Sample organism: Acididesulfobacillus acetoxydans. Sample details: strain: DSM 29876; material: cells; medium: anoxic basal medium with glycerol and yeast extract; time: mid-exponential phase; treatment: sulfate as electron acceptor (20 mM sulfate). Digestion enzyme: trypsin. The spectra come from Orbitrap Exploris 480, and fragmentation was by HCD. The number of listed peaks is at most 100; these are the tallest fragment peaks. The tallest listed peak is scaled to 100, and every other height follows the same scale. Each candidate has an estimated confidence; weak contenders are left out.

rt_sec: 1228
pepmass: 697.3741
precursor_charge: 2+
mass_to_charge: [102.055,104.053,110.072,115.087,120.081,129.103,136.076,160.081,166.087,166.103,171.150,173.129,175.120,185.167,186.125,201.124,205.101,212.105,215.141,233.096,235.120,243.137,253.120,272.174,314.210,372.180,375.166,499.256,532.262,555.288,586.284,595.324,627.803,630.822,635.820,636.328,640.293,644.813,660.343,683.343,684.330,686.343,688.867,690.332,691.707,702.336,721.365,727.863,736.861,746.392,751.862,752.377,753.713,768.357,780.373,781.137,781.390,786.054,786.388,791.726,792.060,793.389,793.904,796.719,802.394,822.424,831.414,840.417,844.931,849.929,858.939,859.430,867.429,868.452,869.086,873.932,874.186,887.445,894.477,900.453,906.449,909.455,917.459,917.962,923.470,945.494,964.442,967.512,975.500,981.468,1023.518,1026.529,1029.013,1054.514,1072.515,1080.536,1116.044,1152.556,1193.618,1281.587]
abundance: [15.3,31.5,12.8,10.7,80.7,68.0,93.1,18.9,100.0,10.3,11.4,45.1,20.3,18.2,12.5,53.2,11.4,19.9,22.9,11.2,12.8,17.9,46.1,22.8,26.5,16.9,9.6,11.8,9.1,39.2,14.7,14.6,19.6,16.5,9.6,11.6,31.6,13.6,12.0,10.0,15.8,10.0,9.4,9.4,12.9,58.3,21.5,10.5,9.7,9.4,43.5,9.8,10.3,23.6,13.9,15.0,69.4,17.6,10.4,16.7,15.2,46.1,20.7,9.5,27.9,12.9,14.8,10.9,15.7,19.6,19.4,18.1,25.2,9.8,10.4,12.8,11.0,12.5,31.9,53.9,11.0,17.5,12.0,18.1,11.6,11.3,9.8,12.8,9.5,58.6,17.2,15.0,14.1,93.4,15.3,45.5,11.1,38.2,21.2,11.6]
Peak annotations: 640.293: y5 | 768.357: y6 +Q | 867.429: y7 +V | 981.468: y8 +N | 1080.536: y9 +V | 1193.618: y10 +I | 201.124: b2 +SI | 314.210: b3 +I | 129.103: y1-H2O | 964.442: y8-NH3 | 532.262: y9-NH3²⁺ | 173.129: a2 | 688.867: p-NH3²⁺ | 136.076: imm Y
ID: SIIVNVQSQDYK, 99%
Formula: C61H100N16O21
Precursor error: +6.3 ppm
Intensity explained: 23%
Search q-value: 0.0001
Protein match: DUF2889 domain-containing protein (DEACI_0429, A0A8S0X357)
Residues: 7-18
Taxon: Acididesulfobacillus acetoxydans
Order taken from the database: S1-I2, S8-K12